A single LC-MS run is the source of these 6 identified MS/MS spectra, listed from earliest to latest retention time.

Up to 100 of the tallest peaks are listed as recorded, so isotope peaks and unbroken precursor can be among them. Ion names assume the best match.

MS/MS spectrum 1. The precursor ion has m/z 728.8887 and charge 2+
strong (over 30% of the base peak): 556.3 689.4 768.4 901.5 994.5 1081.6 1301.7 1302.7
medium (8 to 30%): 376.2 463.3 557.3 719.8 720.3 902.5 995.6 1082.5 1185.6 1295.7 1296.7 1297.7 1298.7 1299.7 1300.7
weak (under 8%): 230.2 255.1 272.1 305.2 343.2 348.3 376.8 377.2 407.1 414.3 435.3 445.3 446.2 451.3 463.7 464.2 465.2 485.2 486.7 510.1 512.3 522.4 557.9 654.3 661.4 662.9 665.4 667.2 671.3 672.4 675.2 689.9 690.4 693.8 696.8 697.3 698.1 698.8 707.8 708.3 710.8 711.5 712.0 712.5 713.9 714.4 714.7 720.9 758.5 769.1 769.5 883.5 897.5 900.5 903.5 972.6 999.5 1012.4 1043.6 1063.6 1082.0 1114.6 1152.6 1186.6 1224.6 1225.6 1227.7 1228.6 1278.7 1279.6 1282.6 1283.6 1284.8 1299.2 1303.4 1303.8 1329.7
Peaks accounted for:
272.1: y2 +PR
343.2: y3 +A
485.2: y5 +AA
556.3: y6 +A
768.4: y8 +PD
994.5: y10 +PE
1081.6: y11 +S
376.2: b1 +[TMTpro]-A
463.3: b2 +S
689.4: b4 +PE
901.5: b6 +PD
972.6: b7 +A
1043.6: b8 +A
1114.6: b9 +A
1185.6: b10 +A
255.1: y2-17
445.3: b2-18
883.5: b6-18
348.3: a1
435.3: a2
661.4: a4
719.8: prec-18^2+
446.2: b2-18 isotope
557.3: y6 isotope
902.5: b6 isotope
995.6: y10 isotope
1186.6: b10 isotope
Proposed peptide: [TMTpro]-ASPEPDAAAAPR
Certainty: 99%

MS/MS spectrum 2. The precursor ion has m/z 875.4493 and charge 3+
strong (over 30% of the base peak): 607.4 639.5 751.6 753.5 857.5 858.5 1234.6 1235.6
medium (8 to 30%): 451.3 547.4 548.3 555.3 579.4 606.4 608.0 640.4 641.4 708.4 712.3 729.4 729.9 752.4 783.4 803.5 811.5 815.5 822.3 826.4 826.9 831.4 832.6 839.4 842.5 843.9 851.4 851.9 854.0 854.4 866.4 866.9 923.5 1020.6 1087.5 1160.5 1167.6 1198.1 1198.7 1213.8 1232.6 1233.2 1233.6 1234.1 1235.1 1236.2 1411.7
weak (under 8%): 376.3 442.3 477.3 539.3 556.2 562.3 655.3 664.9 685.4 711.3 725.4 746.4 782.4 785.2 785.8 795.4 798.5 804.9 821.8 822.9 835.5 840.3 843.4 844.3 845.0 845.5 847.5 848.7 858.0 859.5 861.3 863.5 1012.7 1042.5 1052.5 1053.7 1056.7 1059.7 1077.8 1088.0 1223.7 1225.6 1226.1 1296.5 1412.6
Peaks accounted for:
451.3: y1 +K[TMTpro]
1012.7: y3 +EK[TMTpro]
1213.8: y6 +GGS
607.4: y6^2+
729.4: y8^2+ +ED
851.4: y10^2+ +ED
376.3: b1 +[TMTpro]-A
477.3: b2 +T
606.4: b3 +E
923.5: b6 +TTD
1052.5: b7 +E
1167.6: b8 +D
1296.5: b9 +E
1411.7: b10 +D
1087.5: b15^2+
1412.6: b10 isotope
Proposed peptide: [TMTpro]-ATETTDEDEDGGSEK[TMTpro]K[TMTpro]
Certainty: 90%

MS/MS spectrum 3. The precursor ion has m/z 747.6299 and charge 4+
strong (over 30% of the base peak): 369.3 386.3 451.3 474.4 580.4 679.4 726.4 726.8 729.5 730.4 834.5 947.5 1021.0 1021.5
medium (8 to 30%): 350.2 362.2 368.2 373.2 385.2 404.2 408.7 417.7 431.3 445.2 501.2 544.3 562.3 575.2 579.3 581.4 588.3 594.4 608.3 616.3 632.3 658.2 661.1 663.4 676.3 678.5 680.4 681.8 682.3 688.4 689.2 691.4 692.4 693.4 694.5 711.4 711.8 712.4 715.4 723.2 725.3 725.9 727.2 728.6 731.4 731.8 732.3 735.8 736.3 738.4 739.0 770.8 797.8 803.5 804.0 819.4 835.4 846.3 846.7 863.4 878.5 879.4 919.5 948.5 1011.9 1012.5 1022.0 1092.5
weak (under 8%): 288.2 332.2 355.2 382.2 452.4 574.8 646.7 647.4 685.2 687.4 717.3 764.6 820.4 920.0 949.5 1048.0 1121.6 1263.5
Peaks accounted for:
451.3: y1 +K[TMTpro]
580.4: y2 +E
679.4: y3 +V
878.5: y12^2+
1021.0: y15^2+ +PTS
562.3: b2 +[TMTpro]-EQ
382.2: b4^2+ +NS
834.5: b5 +A
947.5: b6 +L
474.4: b6^2+
846.3: b13^2+
544.3: b2-18
919.5: a6
452.4: y1 isotope
581.4: y2 isotope
680.4: y3 isotope
835.4: b5 isotope
948.5: b6 isotope
Proposed peptide: [TMTpro]-EQNSALPTSSQDEELM[Oxidation]EVVEK[TMTpro]
Certainty: 90%

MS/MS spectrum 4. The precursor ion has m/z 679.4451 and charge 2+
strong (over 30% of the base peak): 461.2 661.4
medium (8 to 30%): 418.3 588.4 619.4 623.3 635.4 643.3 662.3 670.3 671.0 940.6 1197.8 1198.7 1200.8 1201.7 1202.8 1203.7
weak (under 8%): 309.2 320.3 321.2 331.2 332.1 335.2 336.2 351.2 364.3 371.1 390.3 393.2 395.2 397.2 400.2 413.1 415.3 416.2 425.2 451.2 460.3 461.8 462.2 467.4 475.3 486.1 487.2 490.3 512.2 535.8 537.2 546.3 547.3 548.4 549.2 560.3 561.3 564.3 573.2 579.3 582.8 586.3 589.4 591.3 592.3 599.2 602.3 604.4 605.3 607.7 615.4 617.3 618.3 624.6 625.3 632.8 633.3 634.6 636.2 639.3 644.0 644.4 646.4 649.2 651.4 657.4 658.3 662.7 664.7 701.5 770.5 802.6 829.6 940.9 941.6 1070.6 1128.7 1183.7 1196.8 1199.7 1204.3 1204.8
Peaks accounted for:
657.4: y5
770.5: y6 +L
940.6: y8 +GI
418.3: b1 +[TMTpro]-I
475.3: b2 +G
588.4: b3 +I
701.5: b4 +L
829.6: b5 +Q
1070.6: b7 +QL
1183.7: b8 +L
390.3: a1
670.3: prec-18^2+
589.4: b3 isotope
Proposed peptide: [TMTpro]-IGILQQLLR
Certainty: 90%

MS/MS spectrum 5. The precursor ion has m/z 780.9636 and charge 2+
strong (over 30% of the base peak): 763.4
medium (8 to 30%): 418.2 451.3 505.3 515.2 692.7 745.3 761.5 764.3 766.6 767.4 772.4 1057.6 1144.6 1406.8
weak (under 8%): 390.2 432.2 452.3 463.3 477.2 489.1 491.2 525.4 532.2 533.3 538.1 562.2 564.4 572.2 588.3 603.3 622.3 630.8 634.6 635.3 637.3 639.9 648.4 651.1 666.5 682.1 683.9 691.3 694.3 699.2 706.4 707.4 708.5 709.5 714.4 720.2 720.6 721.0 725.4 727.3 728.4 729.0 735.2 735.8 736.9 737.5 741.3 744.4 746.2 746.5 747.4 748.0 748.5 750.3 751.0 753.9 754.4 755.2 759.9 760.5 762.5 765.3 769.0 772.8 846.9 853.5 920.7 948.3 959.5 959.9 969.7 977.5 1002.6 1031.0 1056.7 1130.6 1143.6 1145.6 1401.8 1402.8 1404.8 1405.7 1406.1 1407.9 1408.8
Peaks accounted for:
532.2: y4
603.3: y5 +A
959.5: y8 +WGL
1056.7: y9 +P
1143.6: y10 +S
418.2: b1 +[TMTpro]-L
505.3: b2 +S
515.2: y4-17
390.2: a1
760.5: a4
Proposed peptide: [TMTpro]-LSPWGLAPLFR
Certainty: 90%

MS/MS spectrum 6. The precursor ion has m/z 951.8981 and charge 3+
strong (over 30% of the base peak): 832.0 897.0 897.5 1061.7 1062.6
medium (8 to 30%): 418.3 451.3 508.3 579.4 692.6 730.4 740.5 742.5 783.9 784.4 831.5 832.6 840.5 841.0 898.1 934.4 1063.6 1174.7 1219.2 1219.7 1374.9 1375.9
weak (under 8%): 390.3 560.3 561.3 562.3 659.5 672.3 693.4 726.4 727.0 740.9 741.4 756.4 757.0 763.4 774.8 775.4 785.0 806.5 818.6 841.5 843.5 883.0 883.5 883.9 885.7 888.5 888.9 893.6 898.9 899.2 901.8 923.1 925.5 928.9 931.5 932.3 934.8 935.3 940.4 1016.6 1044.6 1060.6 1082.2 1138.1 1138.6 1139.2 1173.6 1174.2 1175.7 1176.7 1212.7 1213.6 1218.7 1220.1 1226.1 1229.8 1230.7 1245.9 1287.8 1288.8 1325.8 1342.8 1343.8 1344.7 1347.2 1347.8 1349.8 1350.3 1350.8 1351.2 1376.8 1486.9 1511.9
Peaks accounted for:
451.3: y1 +K[TMTpro]
508.3: y2 +G
579.4: y3 +A
692.6: y4 +L
806.5: y5 +N
893.6: y6 +S
1061.7: y8 +PA
1174.7: y9 +L
1287.8: y10 +L
1374.9: y11 +S
1511.9: y12 +H
1219.2: y20^2+
418.3: b1 +[TMTpro]-I
742.5: b4 +PLN
1229.8: b8
1342.8: b9 +L
740.5: b10^2+ +H
784.4: b11^2+ +S
841.0: b12^2+ +L
897.5: b13^2+ +L
1044.6: y8-17
1212.7: b8-17
1325.8: b9-17
831.5: b12-18^2+
390.3: a1
693.4: y4 isotope
1062.6: y8 isotope
1175.7: y9 isotope
1213.6: b8-17 isotope
1230.7: b8 isotope
1288.8: y10 isotope
1343.8: b9 isotope
Proposed peptide: [TMTpro]-IPLNPYLNLHSLLPASNLAGK[TMTpro]
Certainty: 99%

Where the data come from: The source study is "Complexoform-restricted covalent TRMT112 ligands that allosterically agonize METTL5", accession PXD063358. In terms of species, the sample is from Homo sapiens. Ramos cells treated with competitors (50 µM, 3 h) then alkyne probes (10 µM, 1 h); lysate click-conjugated to biotin-azide, streptavidin-enriched, on-bead trypsin digest, TMT labelled, fractionated; C18 nanoLC, Orbitrap MS3-based TMT quantification. The sample: strain: Ramos; material: cells; extract: streptavidin enrichment of probe-labelled proteins (protein-directed ABPP); method: TMT multiplex, MS3, Orbitrap; multiplexed conditions: DMSO or competitors FWG-1A, FWG-1B, FWG-2A, FWG-2B (50 µM, 3 h) followed by alkyne probes FWG-3A, FWG-3B, FWG-4A, FWG-4B (10 µM, 1 h); fraction: 03. Enzyme: trypsin. Dissociation method: CID. Low-resolution MS/MS; allow 0.5 m/z on fragment masses.